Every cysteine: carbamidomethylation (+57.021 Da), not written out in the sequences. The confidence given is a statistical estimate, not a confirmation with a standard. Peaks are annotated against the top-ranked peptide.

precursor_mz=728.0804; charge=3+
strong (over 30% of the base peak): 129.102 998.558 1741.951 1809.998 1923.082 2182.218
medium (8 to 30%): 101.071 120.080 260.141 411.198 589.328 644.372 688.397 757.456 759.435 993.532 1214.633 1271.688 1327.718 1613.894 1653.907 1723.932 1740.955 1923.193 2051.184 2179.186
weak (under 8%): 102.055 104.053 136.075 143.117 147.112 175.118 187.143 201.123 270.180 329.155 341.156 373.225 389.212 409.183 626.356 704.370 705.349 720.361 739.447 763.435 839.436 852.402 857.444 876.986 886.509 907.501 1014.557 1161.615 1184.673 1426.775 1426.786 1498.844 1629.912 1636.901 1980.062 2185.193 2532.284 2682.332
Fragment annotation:
175.118 → y1 +R
644.372 → y5
998.558 → y8 +PEK
1214.633 → y10 +TD
1327.718 → y11 +I
1426.786 → y12 +V
763.435 → y13^2+ +V
1653.907 → y14 +Q
876.986 → y15^2+ +V
1809.998 → y16 +G
1923.082 → y17 +L
2051.184 → y18 +K
260.141 → b2 +MK
373.225 → b3 +L
1184.673 → b11
626.356 → y5-18
2182.218 → precursor
270.180 → internal-LGV
101.071 → immonium Q
102.055 → immonium E
104.053 → immonium M
Best candidate: MKLGVQVVITDPEKLDQIR
Probability correct: 0.99
Mods: none
Molecular formula: C96H168N26O29S
Mass error: +0.1 ppm
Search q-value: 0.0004
Residues whose order the peaks leave open: T10-D11, P12-K14, L15-I18

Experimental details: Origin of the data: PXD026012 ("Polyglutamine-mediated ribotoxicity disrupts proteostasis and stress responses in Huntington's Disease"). The study covers Homo sapiens and Mus musculus. Polysome or detergent-resistant aggregate proteins precipitated with methanol-chloroform, reduced, alkylated and trypsin digested in urea. Peptides were separated by nanoLC on a C18 EASY-Spray column and analysed by data-dependent MS/MS on a Q Exactive Plus or Orbitrap Elite. The sample: method: HCD, Orbitrap MS/MS peak list (MaxQuant). For digestion, trypsin was used. Where isotope peaks gave a fragment's charge, it was converted to its singly charged m/z.